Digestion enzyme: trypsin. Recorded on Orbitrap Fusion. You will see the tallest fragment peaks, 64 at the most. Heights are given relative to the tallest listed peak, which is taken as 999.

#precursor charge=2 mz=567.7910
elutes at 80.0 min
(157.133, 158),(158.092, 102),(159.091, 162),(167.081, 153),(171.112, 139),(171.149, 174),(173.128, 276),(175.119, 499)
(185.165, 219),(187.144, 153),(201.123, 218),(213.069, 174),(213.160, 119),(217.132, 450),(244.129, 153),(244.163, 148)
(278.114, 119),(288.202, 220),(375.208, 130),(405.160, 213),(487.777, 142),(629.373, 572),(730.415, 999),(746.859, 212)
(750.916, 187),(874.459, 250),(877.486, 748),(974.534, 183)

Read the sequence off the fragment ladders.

The precursor sits at m/z 567.7910 with charge 2+, so the neutral mass is 1133.567 Da.

From a start of water plus a proton (19.018), the y ions read from the C-terminal end:
y1 175.119: +156.101 = R
y2 288.202: +113.083 = L/I
y 629.373: +341.171 = unidentified residues
y 730.415: +101.042 = T
y 877.486: +147.071 = F
y 974.534: +97.048 = P
The gap from the last y ion to the whole peptide (MH+) is 160.04, which corresponds to C(+57.02)

From these steps alone: C[Carbamidomethyl]PFT[341.171 Da]LR. L stands for leucine or isoleucine, which have the same mass.

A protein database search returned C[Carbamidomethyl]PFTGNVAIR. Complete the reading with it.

341.171 = GNVA (calculated 341.170)
The peptide's calculated mass is 1133.565 Da.

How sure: 99%
Peaks accounted for: 158.092 [y1-NH3], 171.112 [internal VA], 175.119 [y1], 288.202 [y2], 405.160 [b3], 487.777 [y9 2+], 629.373 [y6], 730.415 [y7], 877.486 [y8], 974.534 [y9]